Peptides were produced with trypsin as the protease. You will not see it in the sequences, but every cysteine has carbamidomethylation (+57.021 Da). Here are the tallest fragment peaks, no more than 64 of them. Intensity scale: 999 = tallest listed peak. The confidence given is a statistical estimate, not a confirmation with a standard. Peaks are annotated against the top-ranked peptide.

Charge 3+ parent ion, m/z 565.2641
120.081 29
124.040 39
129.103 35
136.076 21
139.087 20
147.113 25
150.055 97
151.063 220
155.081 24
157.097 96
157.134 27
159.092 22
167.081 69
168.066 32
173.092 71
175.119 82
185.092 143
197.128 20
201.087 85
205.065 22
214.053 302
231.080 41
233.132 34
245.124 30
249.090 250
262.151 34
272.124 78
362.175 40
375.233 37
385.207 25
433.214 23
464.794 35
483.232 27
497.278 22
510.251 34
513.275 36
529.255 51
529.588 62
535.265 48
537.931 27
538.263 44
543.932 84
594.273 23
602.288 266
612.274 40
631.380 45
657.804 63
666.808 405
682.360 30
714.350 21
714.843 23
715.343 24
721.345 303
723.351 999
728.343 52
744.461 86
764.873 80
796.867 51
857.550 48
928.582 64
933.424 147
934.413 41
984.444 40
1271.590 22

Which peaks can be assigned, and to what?
175.119 is y1 +R, 262.151 is y2 +S, 375.233 is y3 +L, 535.265 is y4 +C, 721.345 is y5 +W, 933.424 is y7 +PD, 602.288 is y9++ +NR, 666.808 is y10++ +E, 723.351 is y11++ +I, 796.867 is y12++ +M(ox), 249.090 is b2 +TM(ox), 362.175 is b3 +I, 245.124 is y2-NH3, 657.804 is y10-H2O++, 714.350 is y11-H2O++, 714.843 is y11-NH3++, 764.873 is y12-CH4SO++, 185.092 is b2-CH4SO, 231.080 is b2-H2O, 543.932 is prec-CH4SO+++, 483.232 is int. NRPD, 513.275 is int. IENR, 159.092 is W immonium, 715.343 is y11-NH3++ 13C

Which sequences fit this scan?
TM(ox)IENRPDWCLSR - very high, 99%